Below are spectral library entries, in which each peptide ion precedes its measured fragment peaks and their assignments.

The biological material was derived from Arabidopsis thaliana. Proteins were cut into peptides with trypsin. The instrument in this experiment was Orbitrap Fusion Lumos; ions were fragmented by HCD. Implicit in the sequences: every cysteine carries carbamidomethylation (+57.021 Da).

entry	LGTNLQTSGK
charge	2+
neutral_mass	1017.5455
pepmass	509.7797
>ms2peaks
500.773; 100 precursor-18^2+
905.378; 88
905.468; 86 y9
520.271; 51 y5
633.355; 43 y6
747.397; 43 y7
848.445; 41 y8
392.213; 40 y4
129.102; 38 y1-18
818.348; 38
444.232; 33 y9-18^2+
204.134; 28 y2
171.112; 27 b2
415.721; 23 y8-18^2+
173.128; 21
367.196; 21
492.261; 20
291.165; 20 y3
249.159; 19
201.123; 18
424.726; 17 y8^2+
136.075; 17
277.154; 16
503.245; 15 y5-17
530.259; 14
157.097; 13
409.677; 13
658.318; 12
887.457; 12 y9-18
216.097; 11 int TN
888.448; 11
272.160; 11 b3
369.176; 11 b4-17
147.112; 10 y1
143.118; 9 a2
368.193; 8 b4-18
416.217; 8 y8-17^2+
502.260; 8 y5-18
741.371; 8
454.265; 8
678.790; 8
341.181; 7
199.180; 7
499.286; 7 b5
793.380; 7
539.190; 7
386.203; 7 b4
478.761; 7
427.203; 6
481.199; 6
175.119; 6
407.208; 6
553.236; 6
186.123; 6 y2-18
133.043; 6
371.189; 6
370.687; 6
643.270; 6
376.127; 6
641.293; 6
482.260; 6 b5-17
289.095; 6
740.370; 6
228.134; 5 int NL
Match probability: 99%